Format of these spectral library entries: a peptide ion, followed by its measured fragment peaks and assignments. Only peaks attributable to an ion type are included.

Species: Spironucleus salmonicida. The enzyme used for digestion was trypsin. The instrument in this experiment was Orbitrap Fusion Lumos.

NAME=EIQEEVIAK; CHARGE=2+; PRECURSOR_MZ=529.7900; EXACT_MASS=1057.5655
129.1019   18 (y1-H2O)
130.0860   8 (y1-NH3)
147.1124   18 (y1)
200.1388   7 (y2-H2O)
215.1385   89 (a2)
218.1494   48 (y2)
225.1228   19 (b2-H2O)
241.0811   21 (internal-EE-H2O)
258.1080   6 (internal-QE)
259.0915   10 (internal-EE)
331.2327   54 (y3)
353.1809   27 (b3-H2O)
399.7208   49 (y7-H2O^2)
430.2993   34 (y4)
482.2224   8 (b4-H2O)
486.2186   20 (internal-QEEV)
541.3314   8 (y5-H2O)
559.3449   44 (y5)
611.2662   7 (b5-H2O)
670.3794   7 (y6-H2O)
688.3851   100 (y6)
798.4321   17 (y7-H2O)
799.4205   65 (y7-NH3)
816.4429   77 (y7)
ID confidence: 0.99